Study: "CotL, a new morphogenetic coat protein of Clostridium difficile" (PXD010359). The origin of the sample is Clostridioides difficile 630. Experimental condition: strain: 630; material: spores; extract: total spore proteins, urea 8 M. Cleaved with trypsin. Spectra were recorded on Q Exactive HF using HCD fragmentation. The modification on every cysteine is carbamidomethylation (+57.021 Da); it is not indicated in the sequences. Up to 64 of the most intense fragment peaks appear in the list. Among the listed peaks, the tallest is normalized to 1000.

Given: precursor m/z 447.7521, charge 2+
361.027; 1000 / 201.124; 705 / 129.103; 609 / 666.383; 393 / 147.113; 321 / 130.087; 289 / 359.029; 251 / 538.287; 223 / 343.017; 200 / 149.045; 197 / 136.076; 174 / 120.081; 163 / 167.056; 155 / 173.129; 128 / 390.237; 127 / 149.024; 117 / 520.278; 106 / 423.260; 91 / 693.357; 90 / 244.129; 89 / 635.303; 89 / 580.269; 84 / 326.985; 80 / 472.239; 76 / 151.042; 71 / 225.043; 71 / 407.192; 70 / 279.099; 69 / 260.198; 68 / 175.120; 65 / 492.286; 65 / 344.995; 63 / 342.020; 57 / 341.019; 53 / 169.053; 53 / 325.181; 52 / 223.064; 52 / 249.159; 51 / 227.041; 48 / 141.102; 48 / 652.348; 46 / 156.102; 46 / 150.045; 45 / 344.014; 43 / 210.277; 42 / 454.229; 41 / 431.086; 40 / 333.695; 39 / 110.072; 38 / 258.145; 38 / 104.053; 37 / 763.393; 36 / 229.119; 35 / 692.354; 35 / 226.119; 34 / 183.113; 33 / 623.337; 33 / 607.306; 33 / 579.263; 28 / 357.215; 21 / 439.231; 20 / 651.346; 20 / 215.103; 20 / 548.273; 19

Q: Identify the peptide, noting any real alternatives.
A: DIKDYIK
P(correct): 99%

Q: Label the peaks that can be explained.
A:
- 147.113: y1
- 260.198: y2
- 423.260: y3
- 538.287: y4
- 666.383: y5
- 333.695: y5^2+
- 390.237: y6^2+
- 229.119: b2
- 357.215: b3
- 472.239: b4
- 635.303: b5
- 129.103: y1-18
- 130.087: y1-17
- 520.278: y4-18
- 325.181: y5-17^2+
- 454.229: b4-18
- 201.124: a2
- 607.306: a5
- 407.192: int KDY
- 136.076: immonium Y

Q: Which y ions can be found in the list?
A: y1, y2, y3, y4, y5 and y6.